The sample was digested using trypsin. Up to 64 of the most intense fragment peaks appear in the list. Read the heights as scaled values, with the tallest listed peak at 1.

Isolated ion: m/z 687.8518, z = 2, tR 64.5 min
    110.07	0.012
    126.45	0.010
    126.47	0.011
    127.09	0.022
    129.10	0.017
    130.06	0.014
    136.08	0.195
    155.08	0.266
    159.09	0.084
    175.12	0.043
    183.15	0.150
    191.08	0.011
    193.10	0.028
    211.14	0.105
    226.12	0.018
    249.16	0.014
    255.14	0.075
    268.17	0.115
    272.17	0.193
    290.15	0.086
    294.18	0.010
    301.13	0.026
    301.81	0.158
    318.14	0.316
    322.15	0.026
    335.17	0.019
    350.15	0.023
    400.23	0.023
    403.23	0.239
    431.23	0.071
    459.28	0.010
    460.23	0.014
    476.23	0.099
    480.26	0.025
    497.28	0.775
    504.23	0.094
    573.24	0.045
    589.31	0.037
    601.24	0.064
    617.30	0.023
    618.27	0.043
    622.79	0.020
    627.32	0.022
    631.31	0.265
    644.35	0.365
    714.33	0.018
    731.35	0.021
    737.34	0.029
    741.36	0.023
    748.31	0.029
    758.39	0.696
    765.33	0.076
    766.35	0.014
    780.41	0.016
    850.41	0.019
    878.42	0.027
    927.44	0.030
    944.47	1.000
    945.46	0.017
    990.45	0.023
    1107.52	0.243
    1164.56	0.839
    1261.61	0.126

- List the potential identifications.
  LPGYWNFPQPR (confidence 99%)

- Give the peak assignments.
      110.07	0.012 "none"
    126.45	0.010 "none"
    126.47	0.011 "none"
    127.09	0.022 "int. PG-CO"
    129.10	0.017 "none"
    130.06	0.014 "none"
    136.08	0.195 "imm Y"
    155.08	0.266 "int. PG"
    159.09	0.084 "imm W"
    175.12	0.043 "y_1+"
    183.15	0.150 "a_2+"
    191.08	0.011 "none"
    193.10	0.028 "none"
    211.14	0.105 "b_2+"
    226.12	0.018 "int. PQ"
    249.16	0.014 "none"
    255.14	0.075 "y_2-NH3+"
    268.17	0.115 "b_3+"
    272.17	0.193 "y_2+"
    290.15	0.086 "none"
    294.18	0.010 "none"
    301.13	0.026 "int. WN"
    301.81	0.158 "none"
    318.14	0.316 "int. PGY"
    322.15	0.026 "none"
    335.17	0.019 "none"
    350.15	0.023 "int. YW"
    400.23	0.023 "y_3+"
    403.23	0.239 "a_4+"
    431.23	0.071 "b_4+"
    459.28	0.010 "none"
    460.23	0.014 "none"
    476.23	0.099 "none"
    480.26	0.025 "y_4-NH3+"
    497.28	0.775 "y_4+"
    504.23	0.094 "int. PGYW"
    573.24	0.045 "none"
    589.31	0.037 "a_5+"
    601.24	0.064 "none"
    617.30	0.023 "b_5+"
    618.27	0.043 "int. PGYWN"
    622.79	0.020 "y_10-NH3++"
    627.32	0.022 "y_5-NH3+"
    631.31	0.265 "y_10++"
    644.35	0.365 "y_5+"
    714.33	0.018 "b_6-NH3+"
    731.35	0.021 "b_6+"
    737.34	0.029 "none"
    741.36	0.023 "y_6-NH3+"
    748.31	0.029 "none"
    758.39	0.696 "y_6+"
    765.33	0.076 "int. PGYWNF"
    766.35	0.014 "none"
    780.41	0.016 "none"
    850.41	0.019 "none"
    878.42	0.027 "b_7+"
    927.44	0.030 "y_7-NH3+"
    944.47	1.000 "y_7+"
    945.46	0.017 "none"
    990.45	0.023 "none"
    1107.52	0.243 "none"
    1164.56	0.839 "y_9+"
    1261.61	0.126 "y_10+"

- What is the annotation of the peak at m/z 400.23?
  Identity of m/z 400.23: y_3+ - the last 3 residues (QPR), charge 1+.

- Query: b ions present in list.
  b2, b3, b4, b5, b6 and b7.

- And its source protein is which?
  Amine oxidase domain-containing protein (SMACR_05649, A0A8S8ZDI6), residues 166 to 176.